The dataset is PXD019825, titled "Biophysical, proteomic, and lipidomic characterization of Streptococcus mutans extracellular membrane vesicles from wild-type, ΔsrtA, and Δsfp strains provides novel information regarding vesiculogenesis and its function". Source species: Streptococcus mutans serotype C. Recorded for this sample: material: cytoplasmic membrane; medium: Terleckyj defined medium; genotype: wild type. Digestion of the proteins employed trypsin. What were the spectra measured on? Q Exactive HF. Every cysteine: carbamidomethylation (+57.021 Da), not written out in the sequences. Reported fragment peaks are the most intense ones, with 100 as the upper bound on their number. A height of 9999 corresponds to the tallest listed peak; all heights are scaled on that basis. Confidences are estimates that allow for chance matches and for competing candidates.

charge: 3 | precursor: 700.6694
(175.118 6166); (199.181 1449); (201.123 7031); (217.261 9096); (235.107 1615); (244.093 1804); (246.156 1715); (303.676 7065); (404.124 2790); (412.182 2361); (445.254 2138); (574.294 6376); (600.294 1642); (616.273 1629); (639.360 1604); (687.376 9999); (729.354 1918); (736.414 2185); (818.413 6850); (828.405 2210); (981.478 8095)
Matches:
- NECVLIDFQYMLEAQAR (firm)
Chemical formula: C91H142N24O29S2
Monoisotopic mass: 2098.9816 Da
Error: +2.3 ppm
Explained intensity: 58%
Species: Streptococcus mutans
Neutral mass: 2098.986 Da
Residues whose order the peaks leave open: N1-E2, V4-L5, D7-Q9, A14-Q15
Matched peaks: y1 175.12 | y2 246.16 | y4 445.25 | y5 574.29 | y6 687.38 | y7 818.41 | y8 981.48 | b2 244.09 | b3 404.12 | b5 616.27 | b6 729.35